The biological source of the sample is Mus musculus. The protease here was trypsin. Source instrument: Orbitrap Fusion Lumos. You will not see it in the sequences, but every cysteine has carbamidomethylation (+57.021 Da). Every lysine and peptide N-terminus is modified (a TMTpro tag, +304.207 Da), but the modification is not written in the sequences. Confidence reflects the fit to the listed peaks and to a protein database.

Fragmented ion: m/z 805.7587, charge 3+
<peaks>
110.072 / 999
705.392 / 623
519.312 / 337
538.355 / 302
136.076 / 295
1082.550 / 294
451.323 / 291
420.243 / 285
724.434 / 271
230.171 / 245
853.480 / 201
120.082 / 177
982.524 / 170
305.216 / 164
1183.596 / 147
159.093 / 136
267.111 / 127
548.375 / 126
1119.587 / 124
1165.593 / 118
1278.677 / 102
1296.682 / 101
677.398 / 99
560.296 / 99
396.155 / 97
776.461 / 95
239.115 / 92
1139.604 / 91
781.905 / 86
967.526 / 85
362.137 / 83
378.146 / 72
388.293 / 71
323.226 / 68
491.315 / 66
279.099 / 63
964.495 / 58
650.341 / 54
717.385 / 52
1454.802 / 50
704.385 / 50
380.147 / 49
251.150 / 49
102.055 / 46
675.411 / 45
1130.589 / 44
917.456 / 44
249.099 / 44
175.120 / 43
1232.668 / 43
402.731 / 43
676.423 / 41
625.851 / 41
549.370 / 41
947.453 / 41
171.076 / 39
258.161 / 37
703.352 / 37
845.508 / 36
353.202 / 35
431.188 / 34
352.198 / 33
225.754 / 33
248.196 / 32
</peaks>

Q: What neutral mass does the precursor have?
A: 2414.254 Da, i.e. (m/z − 1.00728) × 3.

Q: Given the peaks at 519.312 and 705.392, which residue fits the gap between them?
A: Gap of 186.080 observed, consistent with residue mass 186.079 for tryptophan (W).

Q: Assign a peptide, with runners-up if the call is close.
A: DVWVYDTLHEEWSK
Conf.: secure

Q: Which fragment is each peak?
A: 451.323 y1; 538.355 y2; 724.434 y3; 853.480 y4; 982.524 y5; 1119.587 y6; 560.296 y6 2+; 1232.668 y7; 420.243 b1; 519.312 b2; 705.392 b3; 967.526 b5; 1082.550 b6; 1183.596 b7; 1296.682 b8; 717.385 b9 2+; 781.905 b10 2+; 1165.593 b7-H2O; 1278.677 b8-H2O; 491.315 a2; 677.398 a3; 239.115 internal-HE-CO; 249.099 internal-HE-H2O; 251.150 internal-LH; 267.111 internal-HE; 279.099 internal-YD; 352.198 internal-TLH; 362.137 internal-YDT-H2O; 378.146 internal-HEE-H2O; 380.147 internal-YDT; 396.155 internal-HEE; 102.055 E immonium; 110.072 H immonium; 136.076 Y immonium; 159.093 W immonium; 305.216 intact tag

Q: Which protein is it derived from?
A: Ectoderm-neural cortex protein 1 (Enc1, O35709), residues 357 to 370.

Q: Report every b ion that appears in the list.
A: b1, b2, b3, b5, b6, b7, b8, b9 and b10.

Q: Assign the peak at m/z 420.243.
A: m/z 420.243 is labelled b1, which refers to the first residue (D), charge 1+.